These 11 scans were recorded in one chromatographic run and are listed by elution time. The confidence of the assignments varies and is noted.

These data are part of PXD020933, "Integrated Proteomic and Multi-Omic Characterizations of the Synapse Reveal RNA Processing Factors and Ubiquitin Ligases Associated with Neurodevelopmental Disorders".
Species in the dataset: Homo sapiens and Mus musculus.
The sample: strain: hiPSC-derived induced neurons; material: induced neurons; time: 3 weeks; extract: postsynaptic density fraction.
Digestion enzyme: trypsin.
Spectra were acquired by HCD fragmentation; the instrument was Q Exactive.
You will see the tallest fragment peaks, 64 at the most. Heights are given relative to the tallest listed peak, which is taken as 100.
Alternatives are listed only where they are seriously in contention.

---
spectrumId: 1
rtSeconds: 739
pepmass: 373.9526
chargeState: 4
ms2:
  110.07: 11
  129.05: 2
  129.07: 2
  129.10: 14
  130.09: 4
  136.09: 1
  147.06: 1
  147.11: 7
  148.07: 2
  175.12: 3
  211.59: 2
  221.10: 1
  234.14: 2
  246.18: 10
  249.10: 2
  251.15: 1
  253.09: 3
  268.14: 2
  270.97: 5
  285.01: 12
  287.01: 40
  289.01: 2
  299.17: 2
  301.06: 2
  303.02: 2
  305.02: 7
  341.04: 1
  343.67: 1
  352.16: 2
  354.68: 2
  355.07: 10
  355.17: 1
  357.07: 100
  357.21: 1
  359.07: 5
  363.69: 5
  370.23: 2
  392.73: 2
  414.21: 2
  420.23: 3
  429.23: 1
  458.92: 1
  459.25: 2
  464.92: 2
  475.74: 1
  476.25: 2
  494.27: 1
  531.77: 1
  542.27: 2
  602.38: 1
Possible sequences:
1. GQHGSSSLHIKDVK: 90%
Mods: none | Theoretical neutral mass: 1491.7794 Da | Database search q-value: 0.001
What each peak is: 110.07 [imm H], 129.10 [y1-18], 130.09 [y1-17], 147.11 [y1], 246.18 [y2], 370.23 [y6^2+], 602.38 [y5]

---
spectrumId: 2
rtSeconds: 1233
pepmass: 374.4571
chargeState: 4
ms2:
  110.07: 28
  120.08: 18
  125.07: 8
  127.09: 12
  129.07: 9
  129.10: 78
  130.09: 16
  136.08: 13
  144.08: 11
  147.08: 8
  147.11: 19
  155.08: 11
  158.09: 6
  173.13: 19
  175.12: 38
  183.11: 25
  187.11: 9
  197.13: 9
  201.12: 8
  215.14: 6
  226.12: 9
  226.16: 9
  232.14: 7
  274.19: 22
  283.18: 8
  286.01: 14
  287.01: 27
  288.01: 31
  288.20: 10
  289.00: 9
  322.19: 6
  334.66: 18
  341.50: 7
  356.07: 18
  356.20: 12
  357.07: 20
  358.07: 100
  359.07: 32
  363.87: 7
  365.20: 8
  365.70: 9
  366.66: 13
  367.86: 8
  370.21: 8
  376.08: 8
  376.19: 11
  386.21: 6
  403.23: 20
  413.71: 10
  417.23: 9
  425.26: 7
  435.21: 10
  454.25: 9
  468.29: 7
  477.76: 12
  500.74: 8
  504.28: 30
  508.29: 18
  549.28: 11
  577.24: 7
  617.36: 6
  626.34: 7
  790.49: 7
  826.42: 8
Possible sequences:
1. QVEALKAENSHLR: 90%
Mods: none | Theoretical neutral mass: 1493.7950 Da | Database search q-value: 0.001
What each peak is: 110.07 [imm H], 158.09 [y1-17], 175.12 [y1], 288.20 [y2], 413.71 [y7^2+], 425.26 [y3], 477.76 [y8^2+], 626.34 [y5], 826.42 [y7]

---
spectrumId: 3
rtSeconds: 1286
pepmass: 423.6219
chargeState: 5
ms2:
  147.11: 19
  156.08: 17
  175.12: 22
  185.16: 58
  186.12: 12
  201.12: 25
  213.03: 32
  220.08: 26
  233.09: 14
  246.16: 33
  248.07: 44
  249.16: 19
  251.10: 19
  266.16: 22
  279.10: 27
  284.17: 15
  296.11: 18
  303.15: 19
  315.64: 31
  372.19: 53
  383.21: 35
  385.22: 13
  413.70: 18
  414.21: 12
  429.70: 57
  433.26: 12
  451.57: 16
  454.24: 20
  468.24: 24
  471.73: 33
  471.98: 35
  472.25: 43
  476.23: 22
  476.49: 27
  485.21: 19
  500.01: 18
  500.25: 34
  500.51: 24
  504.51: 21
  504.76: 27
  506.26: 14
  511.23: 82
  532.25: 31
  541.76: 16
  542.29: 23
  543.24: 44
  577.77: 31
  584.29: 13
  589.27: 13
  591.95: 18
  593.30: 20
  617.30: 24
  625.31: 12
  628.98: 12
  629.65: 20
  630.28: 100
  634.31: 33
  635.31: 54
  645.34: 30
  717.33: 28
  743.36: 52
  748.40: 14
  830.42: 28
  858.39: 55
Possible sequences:
1. VLYRPDGQHDGKLYSTHK: 90%
Mods: none | Theoretical neutral mass: 2113.0705 Da | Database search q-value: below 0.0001
What each peak is: 147.11 [y1], 185.16 [a2], 266.16 [y2-18], 284.17 [y2], 385.22 [y3], 454.24 [y4-18], 472.25 [y4], 584.29 [y10-18^2+], 593.30 [y10^2+], 617.30 [y5-18], 635.31 [y5], 743.36 [y13^2+], 748.40 [y6]

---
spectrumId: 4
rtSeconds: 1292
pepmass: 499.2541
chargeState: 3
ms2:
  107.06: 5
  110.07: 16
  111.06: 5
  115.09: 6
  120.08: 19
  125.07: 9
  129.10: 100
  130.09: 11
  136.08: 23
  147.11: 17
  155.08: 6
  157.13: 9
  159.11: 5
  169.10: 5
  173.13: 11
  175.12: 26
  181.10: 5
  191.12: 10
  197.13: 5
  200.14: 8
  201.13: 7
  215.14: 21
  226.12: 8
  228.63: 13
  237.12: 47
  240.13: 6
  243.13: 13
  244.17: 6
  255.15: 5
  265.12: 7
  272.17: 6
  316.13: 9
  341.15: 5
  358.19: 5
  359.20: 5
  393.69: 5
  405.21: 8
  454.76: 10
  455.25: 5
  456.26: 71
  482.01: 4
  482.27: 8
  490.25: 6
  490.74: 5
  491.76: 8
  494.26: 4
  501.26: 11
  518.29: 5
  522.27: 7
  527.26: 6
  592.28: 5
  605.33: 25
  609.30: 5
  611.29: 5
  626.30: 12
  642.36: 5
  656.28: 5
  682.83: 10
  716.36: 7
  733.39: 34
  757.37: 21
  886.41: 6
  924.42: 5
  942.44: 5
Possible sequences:
1. QQSLGGSESPGPVPR: 60%
What each peak is: 175.12 [y1], 255.15 [y2-17], 272.17 [y2], 491.76 [y10^2+]

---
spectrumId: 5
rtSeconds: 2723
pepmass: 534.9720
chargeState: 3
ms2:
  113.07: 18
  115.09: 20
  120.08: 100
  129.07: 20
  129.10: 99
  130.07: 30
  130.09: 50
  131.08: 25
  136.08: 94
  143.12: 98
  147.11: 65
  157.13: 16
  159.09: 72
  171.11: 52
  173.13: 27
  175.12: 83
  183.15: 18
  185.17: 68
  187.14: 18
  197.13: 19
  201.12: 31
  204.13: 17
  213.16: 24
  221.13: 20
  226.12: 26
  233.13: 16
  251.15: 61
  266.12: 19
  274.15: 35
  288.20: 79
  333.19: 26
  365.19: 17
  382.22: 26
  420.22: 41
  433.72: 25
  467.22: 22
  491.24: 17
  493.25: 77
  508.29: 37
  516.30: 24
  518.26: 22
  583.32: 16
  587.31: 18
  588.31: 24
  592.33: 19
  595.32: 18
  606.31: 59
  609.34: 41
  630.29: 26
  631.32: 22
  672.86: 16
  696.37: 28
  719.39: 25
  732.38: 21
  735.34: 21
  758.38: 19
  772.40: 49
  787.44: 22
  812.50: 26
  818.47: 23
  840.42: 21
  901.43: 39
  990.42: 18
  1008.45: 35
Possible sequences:
1. VIPQHQLSISPDIR: 90%
Mods: none | Theoretical neutral mass: 1601.8889 Da | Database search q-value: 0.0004
What each peak is: 175.12 [y1], 185.17 [a2], 213.16 [b2], 288.20 [y2], 583.32 [y10^2+], 587.31 [y5], 592.33 [b11-17^2+], 787.44 [y7]

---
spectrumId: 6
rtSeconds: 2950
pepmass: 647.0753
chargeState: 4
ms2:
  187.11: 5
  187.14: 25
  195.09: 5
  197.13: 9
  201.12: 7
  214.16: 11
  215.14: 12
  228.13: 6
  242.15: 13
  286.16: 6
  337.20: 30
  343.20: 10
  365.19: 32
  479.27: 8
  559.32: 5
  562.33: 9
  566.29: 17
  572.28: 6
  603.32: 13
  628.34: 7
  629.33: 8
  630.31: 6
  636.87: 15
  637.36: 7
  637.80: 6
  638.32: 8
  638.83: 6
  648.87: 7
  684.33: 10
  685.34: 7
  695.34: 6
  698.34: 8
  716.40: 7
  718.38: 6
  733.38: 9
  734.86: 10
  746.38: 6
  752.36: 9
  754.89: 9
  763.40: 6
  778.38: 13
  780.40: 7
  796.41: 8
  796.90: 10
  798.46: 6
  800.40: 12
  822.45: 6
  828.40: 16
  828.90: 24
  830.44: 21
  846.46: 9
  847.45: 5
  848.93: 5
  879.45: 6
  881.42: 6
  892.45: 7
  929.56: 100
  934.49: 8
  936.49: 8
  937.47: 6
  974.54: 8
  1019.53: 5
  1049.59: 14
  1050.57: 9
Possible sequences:
1. KPTEFIGGVTSTSQSWVQKM[+15.9949]ETK: 90%
Mods: oxidation on M20 | Theoretical neutral mass: 2584.2843 Da | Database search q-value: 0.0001
What each peak is: 603.32 [b5], 684.33 [y11^2+], 716.40 [b6], 734.86 [y12^2+], 746.38 [y13-64^2+], 752.36 [b15-17^2+], 778.38 [y13^2+], 780.40 [y6], 796.90 [y14-64^2+], 828.90 [y14^2+], 830.44 [b8], 879.45 [y7]

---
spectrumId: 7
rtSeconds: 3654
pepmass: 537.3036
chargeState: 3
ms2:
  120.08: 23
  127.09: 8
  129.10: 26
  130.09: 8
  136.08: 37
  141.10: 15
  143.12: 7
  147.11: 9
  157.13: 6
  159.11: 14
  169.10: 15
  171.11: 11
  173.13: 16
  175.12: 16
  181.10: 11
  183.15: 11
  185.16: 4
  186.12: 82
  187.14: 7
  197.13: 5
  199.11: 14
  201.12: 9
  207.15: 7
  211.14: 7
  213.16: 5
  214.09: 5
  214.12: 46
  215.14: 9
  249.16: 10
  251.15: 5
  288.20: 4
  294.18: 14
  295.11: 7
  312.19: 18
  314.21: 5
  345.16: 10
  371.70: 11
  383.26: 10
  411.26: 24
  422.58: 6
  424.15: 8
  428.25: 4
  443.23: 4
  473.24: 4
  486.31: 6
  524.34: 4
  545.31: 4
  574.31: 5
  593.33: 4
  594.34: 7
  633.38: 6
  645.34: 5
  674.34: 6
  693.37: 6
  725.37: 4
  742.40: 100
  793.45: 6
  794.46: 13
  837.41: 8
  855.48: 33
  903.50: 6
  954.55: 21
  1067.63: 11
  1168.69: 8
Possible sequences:
1. NVMPTLVIPAHYVR: 99%
Mods: none | Theoretical neutral mass: 1608.8810 Da | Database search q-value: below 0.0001
What each peak is: 136.08 [imm Y], 141.10 [PA-28 internal], 169.10 [PA internal], 171.11 [PT-28 internal], 175.12 [y1], 181.10 [PT-18 internal], 183.15 [IP-28 internal], 185.16 [LV-28 internal], 186.12 [a2], 187.14 [TL-28 internal], 197.13 [TL-18 internal], 199.11 [PT internal], 211.14 [IP internal], 213.16 [LV internal], 214.12 [b2], 215.14 [TL internal], 294.18 [PTL-18 internal], 312.19 [PTL internal], 314.21 [TLV internal], 345.16 [b3], 371.70 [y6^2+], 411.26 [PTLV internal], 422.58 [y11^3+], 428.25 [y7^2+], 443.23 [MPTL internal], 524.34 [PTLVI internal], 574.31 [y4], 633.38 [y11^2+], 645.34 [y5], 725.37 [y6-17], 742.40 [y6], 855.48 [y7], 954.55 [y8], 1067.63 [y9], 1168.69 [y10]

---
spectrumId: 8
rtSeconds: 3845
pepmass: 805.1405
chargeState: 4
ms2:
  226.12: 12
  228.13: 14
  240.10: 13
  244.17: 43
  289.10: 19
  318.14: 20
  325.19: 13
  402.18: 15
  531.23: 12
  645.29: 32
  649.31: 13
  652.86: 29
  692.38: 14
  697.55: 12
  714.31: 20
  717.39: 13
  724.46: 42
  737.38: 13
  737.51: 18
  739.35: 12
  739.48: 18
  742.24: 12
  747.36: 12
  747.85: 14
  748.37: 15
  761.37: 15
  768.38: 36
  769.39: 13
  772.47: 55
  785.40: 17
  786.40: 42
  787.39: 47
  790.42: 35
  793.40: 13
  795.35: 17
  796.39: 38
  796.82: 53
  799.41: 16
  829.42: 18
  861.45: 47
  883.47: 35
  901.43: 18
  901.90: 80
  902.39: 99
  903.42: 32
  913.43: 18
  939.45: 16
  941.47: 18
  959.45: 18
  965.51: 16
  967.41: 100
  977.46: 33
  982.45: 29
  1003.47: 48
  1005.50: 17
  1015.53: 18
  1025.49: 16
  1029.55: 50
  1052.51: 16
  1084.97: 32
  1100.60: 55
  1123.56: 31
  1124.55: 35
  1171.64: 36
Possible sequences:
1. C[+57.0215]KDVDERNEC[+57.0215]GQTPLMIAAEQGNLEIVK: 90%
Mods: carbamidomethylation on C1 and carbamidomethylation on C10 | Theoretical neutral mass: 3216.5213 Da | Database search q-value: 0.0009
What each peak is: 772.47 [y7], 796.82 [b13^2+], 883.47 [y8-17], 901.90 [b15^2+], 902.39 [b15^2+ M+1], 967.41 [b16^2+], 1029.55 [y9], 1100.60 [y10], 1171.64 [y11]

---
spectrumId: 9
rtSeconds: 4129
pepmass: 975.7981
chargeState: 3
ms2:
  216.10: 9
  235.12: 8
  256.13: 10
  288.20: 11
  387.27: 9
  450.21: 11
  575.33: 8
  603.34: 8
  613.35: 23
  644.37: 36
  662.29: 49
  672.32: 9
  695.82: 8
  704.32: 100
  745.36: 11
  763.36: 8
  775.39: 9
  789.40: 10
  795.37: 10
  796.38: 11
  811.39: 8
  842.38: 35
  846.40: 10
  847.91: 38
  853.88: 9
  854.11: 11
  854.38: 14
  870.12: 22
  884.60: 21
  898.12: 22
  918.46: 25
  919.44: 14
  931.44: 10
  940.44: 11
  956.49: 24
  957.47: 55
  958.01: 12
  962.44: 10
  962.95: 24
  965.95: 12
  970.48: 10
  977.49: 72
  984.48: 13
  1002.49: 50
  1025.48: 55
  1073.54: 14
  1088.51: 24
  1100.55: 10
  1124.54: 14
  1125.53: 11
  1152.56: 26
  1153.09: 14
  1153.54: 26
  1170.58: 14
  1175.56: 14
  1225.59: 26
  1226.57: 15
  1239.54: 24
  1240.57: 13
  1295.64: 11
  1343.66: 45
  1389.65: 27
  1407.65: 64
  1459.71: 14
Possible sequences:
1. SPYSLGASPAAPAFGGSPASSM[+15.9949]EDASEVIR: 90%
Mods: oxidation on M22 | Theoretical neutral mass: 2924.3498 Da | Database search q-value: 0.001
What each peak is: 216.10 [GAS internal], 256.13 [ASP internal], 288.20 [y2], 387.27 [y3], 603.34 [y5], 672.32 [y13-64^2+], 695.82 [y13-17^2+], 704.32 [y13^2+], 745.36 [b8-18], 763.36 [b8], 789.40 [y7], 918.46 [y8], 931.44 [b10], 962.44 [y19^2+], 984.48 [b11-18], 1002.49 [b11], 1125.53 [y23^2+], 1152.56 [b13-18], 1170.58 [b13], 1175.56 [y11-64], 1239.54 [y11], 1389.65 [y13-18], 1407.65 [y13]

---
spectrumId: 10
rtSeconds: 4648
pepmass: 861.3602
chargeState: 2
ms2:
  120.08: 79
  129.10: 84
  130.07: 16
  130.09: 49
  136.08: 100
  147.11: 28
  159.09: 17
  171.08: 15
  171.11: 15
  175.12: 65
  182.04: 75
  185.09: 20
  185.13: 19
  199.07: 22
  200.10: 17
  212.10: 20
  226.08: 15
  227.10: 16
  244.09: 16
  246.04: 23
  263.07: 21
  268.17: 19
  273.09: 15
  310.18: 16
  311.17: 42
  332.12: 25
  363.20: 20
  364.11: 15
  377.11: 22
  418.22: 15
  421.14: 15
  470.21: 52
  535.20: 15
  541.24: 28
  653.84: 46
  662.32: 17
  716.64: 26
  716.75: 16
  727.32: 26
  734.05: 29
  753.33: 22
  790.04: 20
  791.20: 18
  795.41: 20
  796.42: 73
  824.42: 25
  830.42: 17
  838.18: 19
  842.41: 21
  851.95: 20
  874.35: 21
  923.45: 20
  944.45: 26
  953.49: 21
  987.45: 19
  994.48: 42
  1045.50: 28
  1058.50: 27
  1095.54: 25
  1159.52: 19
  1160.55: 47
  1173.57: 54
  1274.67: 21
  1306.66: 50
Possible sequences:
1. DM[+15.9949]GGWTALM[+15.9949]WAC[+57.0215]YK: 99%
Mods: oxidation on M2, oxidation on M9 and carbamidomethylation on C12 | Theoretical neutral mass: 1720.7048 Da | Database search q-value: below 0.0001
What each peak is: 129.10 [y1-18], 130.09 [y1-17], 136.08 [imm Y], 147.11 [y1], 159.09 [imm W], 199.07 [b2-64], 263.07 [b2], 310.18 [y2], 377.11 [b4], 470.21 [y3], 541.24 [y4], 727.32 [y5], 874.35 [y6], 923.45 [y7-64], 987.45 [y7], 994.48 [y8-64], 1058.50 [y8], 1095.54 [y9-64], 1159.52 [y9]

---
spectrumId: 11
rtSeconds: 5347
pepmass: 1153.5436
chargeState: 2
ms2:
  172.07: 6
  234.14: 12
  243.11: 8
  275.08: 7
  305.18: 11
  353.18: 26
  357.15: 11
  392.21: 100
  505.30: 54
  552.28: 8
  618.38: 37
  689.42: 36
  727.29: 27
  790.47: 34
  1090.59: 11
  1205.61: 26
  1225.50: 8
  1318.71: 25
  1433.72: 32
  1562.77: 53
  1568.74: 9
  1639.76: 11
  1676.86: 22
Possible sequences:
1. NGANC[+57.0215]NLEDLDNWTALISASK: 99%
Mods: carbamidomethylation on C5 | Theoretical neutral mass: 2305.0645 Da | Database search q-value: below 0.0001
What each peak is: 172.07 [b2], 234.14 [y2], 243.11 [b3], 275.08 [NC[+57.0215] internal], 305.18 [y3], 357.15 [b4], 392.21 [y4], 505.30 [y5], 618.38 [y6], 689.42 [y7], 727.29 [b7-17], 790.47 [y8], 1090.59 [y10], 1205.61 [y11], 1318.71 [y12], 1433.72 [y13], 1562.77 [y14]